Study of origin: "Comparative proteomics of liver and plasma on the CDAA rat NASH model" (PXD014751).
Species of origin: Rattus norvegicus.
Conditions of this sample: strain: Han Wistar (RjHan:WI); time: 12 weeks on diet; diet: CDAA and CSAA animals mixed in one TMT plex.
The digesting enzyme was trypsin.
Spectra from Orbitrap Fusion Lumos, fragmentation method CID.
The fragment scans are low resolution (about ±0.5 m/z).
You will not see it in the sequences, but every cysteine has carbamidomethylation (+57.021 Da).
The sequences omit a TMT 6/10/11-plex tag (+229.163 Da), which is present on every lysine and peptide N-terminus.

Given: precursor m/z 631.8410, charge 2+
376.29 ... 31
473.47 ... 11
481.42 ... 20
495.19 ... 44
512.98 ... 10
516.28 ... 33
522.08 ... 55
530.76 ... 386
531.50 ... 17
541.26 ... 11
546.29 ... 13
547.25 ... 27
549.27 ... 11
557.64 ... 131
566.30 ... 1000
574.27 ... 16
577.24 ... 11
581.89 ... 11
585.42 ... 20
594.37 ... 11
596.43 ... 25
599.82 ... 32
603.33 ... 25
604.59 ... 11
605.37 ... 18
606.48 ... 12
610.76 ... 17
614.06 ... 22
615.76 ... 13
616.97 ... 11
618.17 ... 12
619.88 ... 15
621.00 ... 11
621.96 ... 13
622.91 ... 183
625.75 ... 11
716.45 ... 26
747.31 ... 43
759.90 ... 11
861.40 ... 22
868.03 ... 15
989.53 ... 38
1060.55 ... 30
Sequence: DTTSLNQAAL
ID confidence: highly likely, 85%
Mods: only the fixed ones; Elemental formula: C50[13C]4H92N13[15N]O20; Calculated monoisotopic mass: 1261.6717 Da; Explained intensity: 16%; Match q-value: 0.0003; Protein: Peroxisomal multifunctional enzyme type 2 (Hsd17b4, P97852); Termini: one end was not made by the enzyme
Peak identities:
516.28	y5
547.25	b3
622.91	precursor-H2O²⁺
716.45	y7
747.31	b5
861.40	b6
989.53	b7
1060.55	b8